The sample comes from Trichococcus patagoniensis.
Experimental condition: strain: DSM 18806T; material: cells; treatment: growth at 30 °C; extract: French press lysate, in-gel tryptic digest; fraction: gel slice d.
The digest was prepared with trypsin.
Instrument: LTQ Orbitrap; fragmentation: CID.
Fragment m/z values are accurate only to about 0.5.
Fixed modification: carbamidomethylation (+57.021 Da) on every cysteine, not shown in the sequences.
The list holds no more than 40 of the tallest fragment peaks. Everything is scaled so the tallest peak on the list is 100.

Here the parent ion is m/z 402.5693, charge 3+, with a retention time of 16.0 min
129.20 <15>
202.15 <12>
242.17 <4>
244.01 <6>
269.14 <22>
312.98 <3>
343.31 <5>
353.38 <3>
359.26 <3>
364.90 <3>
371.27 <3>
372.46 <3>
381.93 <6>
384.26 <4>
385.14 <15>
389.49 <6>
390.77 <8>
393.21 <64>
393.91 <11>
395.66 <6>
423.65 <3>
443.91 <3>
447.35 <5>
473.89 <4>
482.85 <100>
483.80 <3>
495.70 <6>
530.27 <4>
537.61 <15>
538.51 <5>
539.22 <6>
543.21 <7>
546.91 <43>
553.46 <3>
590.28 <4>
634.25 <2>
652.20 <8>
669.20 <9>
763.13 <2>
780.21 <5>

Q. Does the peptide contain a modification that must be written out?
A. Nope.

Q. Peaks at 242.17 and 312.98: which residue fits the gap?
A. Gap: 70.81 | Match: alanine (A) | Residue mass: 71.04

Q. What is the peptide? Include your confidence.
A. IKALQDDKFK
Confidence: 99%
Also possible: none in contention

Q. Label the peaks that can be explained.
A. 242.17 = b2; 312.98 = b3; 390.77 = y6^2; 393.21 = b7^2; 447.35 = y7^2; 482.85 = y8^2; 530.27 = b9^2; 546.91 = y9^2; 652.20 = y5; 669.20 = b6; 780.21 = y6

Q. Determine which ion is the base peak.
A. mz=482.85; ion=y8^2; description=the last 8 residues (ALQDDKFK), charge 2+

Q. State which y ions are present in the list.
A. y5, y6, y7, y8 and y9.